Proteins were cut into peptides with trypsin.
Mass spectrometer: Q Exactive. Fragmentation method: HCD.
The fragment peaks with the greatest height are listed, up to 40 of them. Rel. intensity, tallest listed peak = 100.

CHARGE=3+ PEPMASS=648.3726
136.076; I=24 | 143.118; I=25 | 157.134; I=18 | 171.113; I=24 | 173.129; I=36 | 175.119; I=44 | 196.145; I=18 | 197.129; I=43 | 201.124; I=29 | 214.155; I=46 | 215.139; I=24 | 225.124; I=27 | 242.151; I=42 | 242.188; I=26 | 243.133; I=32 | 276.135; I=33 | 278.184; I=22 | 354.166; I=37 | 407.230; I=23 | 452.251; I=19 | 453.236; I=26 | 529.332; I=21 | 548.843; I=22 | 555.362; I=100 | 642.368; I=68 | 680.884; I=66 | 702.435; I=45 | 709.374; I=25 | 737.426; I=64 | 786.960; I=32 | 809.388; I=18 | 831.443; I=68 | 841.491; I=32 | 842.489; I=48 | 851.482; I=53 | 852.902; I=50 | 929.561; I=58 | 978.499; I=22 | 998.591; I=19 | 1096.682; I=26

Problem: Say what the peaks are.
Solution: 143.118 = int. GL-CO, 171.113 = int. GL, 175.119 = y1, 197.129 = int. IT-H2O, 214.155 = a2, 215.139 = int. IT, 225.124 = b2-NH3, 242.151 = b2, 243.133 = int. LE, 278.184 = y5^2, 354.166 = b3-NH3, 452.251 = b4-H2O, 453.236 = b4-NH3, 529.332 = y10^2, 555.362 = y5, 642.368 = precursor-H2O^3, 680.884 = y13^2, 702.435 = y6, 737.426 = y14^2, 786.960 = y15^2, 851.482 = y16^2, 929.561 = y9

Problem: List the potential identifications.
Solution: QLEVITSDKGGLFPALVR
Estimated confidence: 99%

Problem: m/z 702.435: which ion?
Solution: m/z 702.435 is labelled y6, which refers to the last 6 residues (FPALVR), charge 1+.